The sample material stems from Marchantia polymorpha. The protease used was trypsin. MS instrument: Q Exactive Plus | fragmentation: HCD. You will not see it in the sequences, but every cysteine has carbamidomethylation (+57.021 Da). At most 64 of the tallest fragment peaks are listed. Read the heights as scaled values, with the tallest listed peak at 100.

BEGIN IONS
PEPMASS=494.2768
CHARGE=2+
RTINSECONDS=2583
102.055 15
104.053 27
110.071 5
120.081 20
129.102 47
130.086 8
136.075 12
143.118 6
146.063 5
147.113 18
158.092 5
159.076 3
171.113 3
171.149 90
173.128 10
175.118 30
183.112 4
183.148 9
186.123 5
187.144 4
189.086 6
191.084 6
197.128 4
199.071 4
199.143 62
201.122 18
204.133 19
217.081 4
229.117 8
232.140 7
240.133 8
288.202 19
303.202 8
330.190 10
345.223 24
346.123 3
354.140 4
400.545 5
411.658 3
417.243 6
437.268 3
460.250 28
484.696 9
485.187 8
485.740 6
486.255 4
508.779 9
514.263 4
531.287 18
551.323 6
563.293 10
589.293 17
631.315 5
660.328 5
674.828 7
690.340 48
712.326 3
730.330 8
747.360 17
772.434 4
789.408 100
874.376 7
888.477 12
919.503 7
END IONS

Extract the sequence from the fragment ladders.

At charge 2+, a precursor m/z of 494.2768 gives a neutral mass of 986.539 Da.

y series, C-terminal residue first, counted from water plus a proton (19.018):
y1 175.118: +156.100 = R
y2 232.140: +57.022 = G
y3 345.223: +113.083 = L/I
y4 460.250: +115.027 = D
y5 589.293: +129.043 = E
y6 690.340: +101.047 = T
y7 789.408: +99.068 = V
y8 888.477: +99.069 = V
How far from the last y ion to MH+? 99.07 = V

Record: peptide VVVTEDIGR, matched; mass 986.540 Da, calculated. These steps cannot tell L from I.

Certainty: firm, 99%
Labelled peaks: 175.12 y1 +R; 232.14 y2 +G; 345.22 y3 +I; 460.25 y4 +D; 589.29 y5 +E; 690.34 y6 +T; 789.41 y7 +V; 888.48 y8 +V; 199.14 b2 +VV; 158.09 y1-NH3; 171.15 a2; 143.12 IG-CO internal; 171.11 IG internal; 173.13 VT-CO internal; 183.11 VT-H2O internal; 201.12 VT internal; 229.12 DI internal; 346.12 TED internal; 102.06 immonium E